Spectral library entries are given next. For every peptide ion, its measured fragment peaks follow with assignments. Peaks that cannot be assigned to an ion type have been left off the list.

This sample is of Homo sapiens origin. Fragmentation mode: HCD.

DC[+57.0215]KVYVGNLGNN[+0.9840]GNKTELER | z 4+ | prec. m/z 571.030
- (102.056,14) = imm. E
- (136.076,100) = imm. Y
- (172.072,24) = internal GN
- (175.119,52) = y1
- (276.065,13) = b2
- (417.246,24) = y3
- (473.751,21) = y8(2+)
- (485.218,13) = b4-18
- (503.227,19) = b4
- (531.265,29) = y9(2+)
- (546.289,24) = y4
- (588.283,11) = y10(2+)
- (608.286,13) = y11-17(2+)
- (616.797,33) = y11(2+)
- (647.336,58) = y5
- (666.292,18) = b5
- (775.438,13) = y6
- (946.497,17) = y8
- (1061.523,14) = y9
ID confidence: 99%

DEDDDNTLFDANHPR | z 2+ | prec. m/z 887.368
- (175.119,14) = y1
- (217.080,5) = a2
- (245.077,9) = b2
- (272.172,100) = y2
- (360.101,5) = b3
- (409.230,25) = y3
- (475.127,5) = b4
- (523.275,16) = y4
- (590.159,12) = b5
- (592.797,7) = y10(2+)
- (594.312,66) = y5
- (650.307,9) = y11(2+)
- (704.198,4) = b6
- (707.820,5) = y12(2+)
- (709.338,44) = y6
- (765.330,4) = y13(2+)
- (765.830,6) = y13(2+) iso1
- (787.233,6) = b7-18
- (788.224,8) = b7-17
- (805.247,12) = b7
- (821.339,5) = y14-17(2+)
- (829.854,8) = y14(2+)
- (839.368,4) = y7-17
- (856.407,68) = y7
- (878.366,9) = p-18(2+)
- (878.862,25) = p-17(2+)
- (900.313,6) = b8-18
- (901.306,12) = b8-17
- (969.493,31) = y8
- (1070.540,14) = y9
- (1184.582,8) = y10
- (1502.562,9) = b13
- (1503.567,10) = b13 iso1
ID confidence: 99%

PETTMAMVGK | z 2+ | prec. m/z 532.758
- (129.102,35) = y1-18
- (130.086,16) = y1-17
- (147.112,22) = y1
- (186.123,12) = y2-18
- (199.107,100) = a2
- (203.084,6) = internal MA
- (204.134,61) = y2
- (227.102,93) = b2
- (303.202,32) = y3
- (310.139,8) = b3-18
- (328.150,24) = b3
- (405.178,13) = internal TTMA
- (434.243,20) = y4
- (505.280,20) = y5
- (523.754,24) = p-18(2+)
- (631.273,15) = b6
- (636.318,21) = y6
- (737.363,22) = y7
- (838.413,75) = y8
- (949.451,14) = y9-18
- (967.456,43) = y9
ID confidence: 99%

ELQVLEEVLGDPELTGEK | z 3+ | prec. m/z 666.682
- (215.139,11) = a2
- (225.124,7) = b2-18
- (243.135,11) = b2
- (286.139,19) = internal LGD
- (333.177,9) = y3
- (342.204,6) = internal VLE
- (353.181,36) = b3-18
- (371.192,6) = b3
- (372.175,10) = internal LEE
- (387.206,13) = y7(2+)
- (434.226,13) = y4
- (452.250,28) = b4-18
- (470.261,10) = b4
- (471.247,11) = internal VLEE
- (547.312,11) = y5
- (565.336,16) = b5-18
- (583.348,13) = b5
- (676.353,7) = y6
- (694.376,9) = b6-18
- (712.385,8) = b6
- (773.405,99) = y7
- (823.420,15) = b7-18
- (841.429,42) = b7
- (888.432,21) = y8
- (922.482,7) = b8-18
- (940.498,30) = b8
- (945.452,100) = y9
- (1058.539,23) = y10
ID confidence: 99%

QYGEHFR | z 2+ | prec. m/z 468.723
- (110.072,15) = imm. H
- (120.082,3) = imm. F
- (136.077,18) = imm. Y
- (158.094,3) = y1-17
- (175.120,26) = y1
- (187.073,8) = internal GE
- (264.136,16) = a2
- (274.121,10) = b2-18
- (275.103,11) = b2-17
- (285.136,4) = internal HF
- (285.645,4) = y4-18(2+)
- (305.163,4) = y2-17
- (314.156,3) = y5-18(2+)
- (322.190,34) = y2
- (323.160,14) = y5(2+)
- (324.132,6) = internal GEH
- (404.693,6) = y6(2+)
- (442.223,6) = y3-17
- (459.250,44) = y3
- (459.718,86) = p-18(2+)
- (460.212,100) = p-17(2+)
- (588.294,8) = y4
- (597.246,5) = b5-18
- (598.230,9) = b5-17
- (627.304,4) = y5-18
- (628.290,7) = y5-17
- (645.315,84) = y5
- (808.378,15) = y6
ID confidence: 99%